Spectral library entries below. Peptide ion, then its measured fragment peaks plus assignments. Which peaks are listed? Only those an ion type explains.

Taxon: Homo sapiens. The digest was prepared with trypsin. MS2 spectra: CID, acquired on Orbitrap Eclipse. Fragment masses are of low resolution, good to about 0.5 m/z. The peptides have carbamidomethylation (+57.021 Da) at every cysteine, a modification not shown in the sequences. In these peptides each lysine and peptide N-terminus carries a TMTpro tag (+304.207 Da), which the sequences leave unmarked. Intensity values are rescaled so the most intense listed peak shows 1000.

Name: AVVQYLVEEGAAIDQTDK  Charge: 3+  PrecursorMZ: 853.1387
451.3 356 <y1>
452.4 71 <y1 isotope>
566.3 187 <y2>
567.4 69 <y2 isotope>
667.4 170 <y3>
697.2 332 <b10^2+>
732.7 582 <b11^2+>
768.3 1000 <b12^2+>
824.8 681 <b13^2+>
910.5 427 <y5>
911.5 287 <y5 isotope>
978.6 62 <b6>
996.9 374 <b16^2+>
1023.6 144 <y6>
1024.6 100 <y6 isotope>
1077.7 78 <b7>
1094.6 78 <y7>
ID confidence: 0.99

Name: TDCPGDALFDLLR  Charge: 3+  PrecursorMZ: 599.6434
270.2 65 <y2-H2O>
288.2 72 <y2>
401.3 40 <y3>
475.8 298 <b6^2+>
511.3 1000 <b7^2+>
516.3 181 <y4>
517.3 48 <y4 isotope>
521.3 39 <b2>
558.9 310 <y10^2+>
567.8 835 <b8^2+>
641.4 174 <b9^2+>
663.4 700 <y5>
664.4 169 <y5 isotope>
681.3 303 <b3>
682.3 50 <b3 isotope>
699.0 108 <b10^2+>
755.2 151 <b11^2+>
776.5 309 <y6>
777.5 75 <y6 isotope>
812.1 205 <b12^2+>
847.5 137 <y7>
848.6 48 <y7 isotope>
962.6 53 <y8>
1021.5 76 <b7>
ID confidence: 0.99

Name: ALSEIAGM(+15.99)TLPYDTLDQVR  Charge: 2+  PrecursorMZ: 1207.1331
489.4 85 <b2>
705.4 216 <b4>
731.4 337 <y6>
732.3 77 <y6 isotope>
818.5 232 <b5>
846.5 78 <y7>
889.5 353 <b6>
946.6 119 <b7>
1093.6 149 <b8>
1106.6 1000 <y9>
1107.5 288 <y9 isotope>
1176.6 201 <b9-H2O>
1219.7 120 <y10>
1289.7 166 <b10-H2O>
1307.7 357 <b10>
1320.7 176 <y11>
1524.8 188 <y13>
1525.7 89 <y13 isotope>
1595.8 233 <y14>
1682.9 228 <b13>
1708.9 110 <y15>
1924.9 86 <y17>
ID confidence: 0.99

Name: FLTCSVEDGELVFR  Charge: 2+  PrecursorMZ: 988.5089
424.3 77 <a1>
452.3 223 <b1>
534.4 137 <y4>
565.4 172 <b2>
666.5 120 <b3>
720.4 1000 <y6>
721.4 479 <y6 isotope>
826.3 90 <b4>
835.4 156 <y7>
836.5 106 <y7 isotope>
913.5 101 <b5>
964.5 319 <y8>
965.6 79 <y8 isotope>
1012.5 82 <b6>
1063.7 87 <y9>
1141.6 143 <b7>
1142.6 101 <b7 isotope>
1150.6 129 <y10>
1256.6 554 <b8>
1257.6 516 <b8 isotope>
1310.7 129 <y11>
1311.6 121 <y11 isotope>
1411.7 185 <y12>
1442.7 103 <b10>
1443.7 92 <b10 isotope>
1524.7 192 <y13>
1525.8 212 <y13 isotope>
ID confidence: 0.99

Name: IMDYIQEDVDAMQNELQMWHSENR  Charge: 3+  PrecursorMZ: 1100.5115
642.3 527 <y5>
664.4 397 <b3>
827.5 494 <b4>
828.4 702 <y6>
829.5 396 <y6 isotope>
879.7 296 <y21^3+>
887.8 751 <y14^2+>
922.5 301 <b5-H2O>
940.6 699 <b5>
941.5 360 <b5 isotope>
959.4 543 <y7>
960.5 362 <y7 isotope>
994.9 388 <y16^2+>
1050.9 1000 <b15^2+>
1052.2 770 <y17^2+>
1068.6 403 <b6>
1236.8 359 <b18^2+>
1312.7 359 <b8>
1313.6 274 <b8 isotope>
1411.8 306 <b9>
1412.8 261 <b9 isotope>
1443.5 275 <y11>
1526.8 283 <b10>
1597.9 335 <b11>
ID confidence: 0.99